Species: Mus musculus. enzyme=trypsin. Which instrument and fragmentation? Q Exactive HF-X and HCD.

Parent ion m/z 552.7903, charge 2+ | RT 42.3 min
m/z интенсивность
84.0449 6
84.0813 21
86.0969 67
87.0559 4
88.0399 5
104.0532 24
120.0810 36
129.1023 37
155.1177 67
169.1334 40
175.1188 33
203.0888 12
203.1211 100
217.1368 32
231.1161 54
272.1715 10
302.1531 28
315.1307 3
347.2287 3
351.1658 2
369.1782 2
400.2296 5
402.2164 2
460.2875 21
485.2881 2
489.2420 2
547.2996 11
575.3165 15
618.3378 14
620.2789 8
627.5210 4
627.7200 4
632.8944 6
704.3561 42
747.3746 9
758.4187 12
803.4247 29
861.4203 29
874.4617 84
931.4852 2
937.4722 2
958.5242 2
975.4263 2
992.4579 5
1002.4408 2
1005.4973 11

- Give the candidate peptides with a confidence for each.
  VMAVEDSVVR
Match confidence: near certain
Alternative assignments: none

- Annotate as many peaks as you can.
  [(84.0449, "immonium E-H2O"), (88.0399, "immonium D"), (104.0532, "immonium M"), (175.1188, "y1"), (203.1211, "a2"), (231.1161, "b2"), (302.1531, "b3"), (402.2164, "y7++"), (460.2875, "y4"), (575.3165, "y5"), (704.3561, "y6"), (803.4247, "y7"), (874.4617, "y8"), (1005.4973, "y9")]

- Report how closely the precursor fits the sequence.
  +1.4 ppm, based on a calculated m/z of 552.7895.

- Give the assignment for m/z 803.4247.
  The signal at m/z 803.4247 is annotated y7: the last 7 residues (VEDSVVR), charge 1+.